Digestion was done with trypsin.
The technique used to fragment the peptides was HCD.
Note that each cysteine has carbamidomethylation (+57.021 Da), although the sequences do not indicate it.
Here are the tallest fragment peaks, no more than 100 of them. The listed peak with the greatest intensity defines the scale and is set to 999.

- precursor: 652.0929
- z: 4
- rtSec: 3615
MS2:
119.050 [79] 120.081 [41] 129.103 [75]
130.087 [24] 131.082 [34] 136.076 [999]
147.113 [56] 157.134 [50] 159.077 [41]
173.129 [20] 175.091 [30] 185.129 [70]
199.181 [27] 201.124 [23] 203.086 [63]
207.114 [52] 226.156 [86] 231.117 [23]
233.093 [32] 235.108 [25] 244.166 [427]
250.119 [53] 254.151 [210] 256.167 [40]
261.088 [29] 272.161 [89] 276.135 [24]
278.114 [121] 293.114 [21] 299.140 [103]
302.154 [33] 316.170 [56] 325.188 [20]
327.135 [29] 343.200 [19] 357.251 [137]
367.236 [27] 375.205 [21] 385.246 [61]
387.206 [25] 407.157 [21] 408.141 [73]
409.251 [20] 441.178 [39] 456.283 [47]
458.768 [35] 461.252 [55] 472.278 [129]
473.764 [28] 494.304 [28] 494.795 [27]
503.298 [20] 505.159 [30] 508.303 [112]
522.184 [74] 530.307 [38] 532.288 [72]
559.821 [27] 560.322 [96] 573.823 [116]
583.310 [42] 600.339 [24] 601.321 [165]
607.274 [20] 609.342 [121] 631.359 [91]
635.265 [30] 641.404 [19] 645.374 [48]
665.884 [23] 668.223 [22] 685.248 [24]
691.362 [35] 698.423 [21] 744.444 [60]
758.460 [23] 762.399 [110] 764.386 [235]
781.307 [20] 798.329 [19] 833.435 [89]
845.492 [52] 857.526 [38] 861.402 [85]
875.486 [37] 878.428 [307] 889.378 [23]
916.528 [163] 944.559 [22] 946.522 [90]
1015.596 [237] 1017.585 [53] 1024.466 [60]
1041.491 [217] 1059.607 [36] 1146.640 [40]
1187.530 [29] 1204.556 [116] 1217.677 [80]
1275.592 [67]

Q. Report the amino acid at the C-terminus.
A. Residue: lysine (K).

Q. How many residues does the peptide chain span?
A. It has 24 residues.

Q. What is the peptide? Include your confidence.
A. ASLLAGKGFAVMALAYYNYEDLPK, confident

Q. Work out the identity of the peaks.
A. 136.08: imm(Y), 244.17: y2, 878.43: y7, 1015.60: b11, 764.39: y6, 1041.49: y8, 254.15: b3-H2O, 601.32: y5, 916.53: b10, 357.25: y3, 472.28: y4, 609.34: b13^2, 278.11: int YN, 573.82: b12^2, 1204.56: y9, 508.30: b11^2, 299.14: int YY-CO, 272.16: b3, 226.16: y2-H2O, 861.40: y7-NH3, 1217.68: b13, 129.10: y1-H2O, 522.18: int NYED, 408.14: int YED, 185.13: int LA, 1275.59: y10, 203.09: int MA, 385.25: b4, 1024.47: y8-NH3, 147.11: y1, 316.17: int MAL, 250.12: int YN-CO, 845.49: b9, 207.11: int AY-CO, 157.13: int LA-CO, 456.28: b5, 583.31: y5-H2O, 159.08: b2, 120.08: imm(F), 256.17: int ALA, 1146.64: b12, 441.18: int YYN, 458.77: b10^2, 131.08: a2, 302.15: int AVM, 175.09: int MA-CO, 1187.53: y9-NH3, 327.14: int YY, 367.24: b4-H2O, 387.21: int MALA, 235.11: int AY, 276.14: int GFA, 130.09: y1-NH3, 600.34: b13-H2O^2, 201.12: int SL, 665.88: b14^2, 231.12: int VM, 698.42: b8, 293.11: int YE, 375.21: int GFAV, 407.16: int NYE, 173.13: int SL-CO, 641.40: b7

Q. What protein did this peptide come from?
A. Acyl-coenzyme A thioesterase 1 (ACOT1, Q86TX2), residues 175 to 198 (other genes whose proteins hold it: 1).

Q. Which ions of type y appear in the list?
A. y1, y2, y3, y4, y5, y6, y7, y8, y9 and y10.